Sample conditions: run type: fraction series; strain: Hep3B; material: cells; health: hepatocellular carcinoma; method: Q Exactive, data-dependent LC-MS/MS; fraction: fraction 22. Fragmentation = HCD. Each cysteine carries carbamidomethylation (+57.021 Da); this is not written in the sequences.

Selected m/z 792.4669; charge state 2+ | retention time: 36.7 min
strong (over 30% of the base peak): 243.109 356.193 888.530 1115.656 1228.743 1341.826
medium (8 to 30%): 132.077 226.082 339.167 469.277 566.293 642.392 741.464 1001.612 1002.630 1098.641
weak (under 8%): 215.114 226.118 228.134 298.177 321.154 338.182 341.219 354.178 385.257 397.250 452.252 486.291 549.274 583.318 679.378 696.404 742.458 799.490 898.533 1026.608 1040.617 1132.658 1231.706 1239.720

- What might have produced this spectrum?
  NQLLNIFVRPSLVA
Probability: 99%
Also possible: none found

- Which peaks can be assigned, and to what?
  * 486.29 = y5
* 642.39 = y6
* 741.46 = y7
* 888.53 = y8
* 1001.61 = y9
* 1115.66 = y10
* 1228.74 = y11
* 1341.83 = y12
* 243.11 = b2
* 356.19 = b3
* 469.28 = b4
* 583.32 = b5
* 696.40 = b6
* 1098.64 = b9
* 226.08 = b2-NH3
* 338.18 = b3-H2O
* 339.17 = b3-NH3
* 452.25 = b4-NH3
* 566.29 = b5-NH3
* 679.38 = b6-NH3
* 215.11 = a2
* 228.13 = int LN
* 298.18 = int PSL
* 341.22 = int LLN

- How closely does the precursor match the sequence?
  With a calculated m/z of 792.4670, the error comes to -0.2 ppm.

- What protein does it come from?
  Dihydroxyacetone phosphate acyltransferase (GNPAT, O15228), residues 483 to 496.

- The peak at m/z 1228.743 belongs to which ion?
  The identity of the m/z 1228.743 peak is y11: the last 11 residues (LNIFVRPSLVA), charge 1+.

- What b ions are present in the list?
  b2, b3, b4, b5, b6 and b9.